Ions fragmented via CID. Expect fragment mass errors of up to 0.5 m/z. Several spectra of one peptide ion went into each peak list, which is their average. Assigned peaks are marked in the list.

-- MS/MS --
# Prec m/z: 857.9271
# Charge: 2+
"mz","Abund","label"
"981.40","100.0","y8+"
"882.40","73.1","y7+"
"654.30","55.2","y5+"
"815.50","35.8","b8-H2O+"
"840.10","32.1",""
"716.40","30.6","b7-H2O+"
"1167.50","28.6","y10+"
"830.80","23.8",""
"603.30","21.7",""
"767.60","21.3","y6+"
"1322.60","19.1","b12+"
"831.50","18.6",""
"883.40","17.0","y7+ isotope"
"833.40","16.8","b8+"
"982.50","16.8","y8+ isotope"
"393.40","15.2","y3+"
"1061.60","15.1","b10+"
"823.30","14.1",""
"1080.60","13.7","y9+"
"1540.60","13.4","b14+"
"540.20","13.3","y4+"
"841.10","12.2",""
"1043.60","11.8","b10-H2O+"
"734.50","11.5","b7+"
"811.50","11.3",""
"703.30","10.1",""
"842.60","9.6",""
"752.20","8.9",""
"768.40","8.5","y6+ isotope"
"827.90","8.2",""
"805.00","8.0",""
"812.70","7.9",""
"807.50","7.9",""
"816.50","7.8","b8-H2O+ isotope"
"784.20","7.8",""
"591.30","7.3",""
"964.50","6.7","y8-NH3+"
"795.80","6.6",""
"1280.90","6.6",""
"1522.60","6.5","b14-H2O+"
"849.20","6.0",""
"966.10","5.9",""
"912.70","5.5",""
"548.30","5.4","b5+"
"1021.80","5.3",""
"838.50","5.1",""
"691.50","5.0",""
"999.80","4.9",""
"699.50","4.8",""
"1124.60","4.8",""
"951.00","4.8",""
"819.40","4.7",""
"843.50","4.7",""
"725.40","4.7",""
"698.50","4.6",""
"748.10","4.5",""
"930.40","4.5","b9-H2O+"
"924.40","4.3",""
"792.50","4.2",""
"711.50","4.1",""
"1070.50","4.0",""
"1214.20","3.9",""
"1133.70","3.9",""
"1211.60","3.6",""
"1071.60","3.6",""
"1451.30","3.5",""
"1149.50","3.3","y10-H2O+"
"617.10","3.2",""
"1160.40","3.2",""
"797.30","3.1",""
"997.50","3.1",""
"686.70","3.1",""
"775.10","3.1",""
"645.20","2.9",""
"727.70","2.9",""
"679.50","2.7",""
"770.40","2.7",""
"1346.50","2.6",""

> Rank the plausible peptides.
ASEFLSVVDLNM[+15.9949]FAR [99%]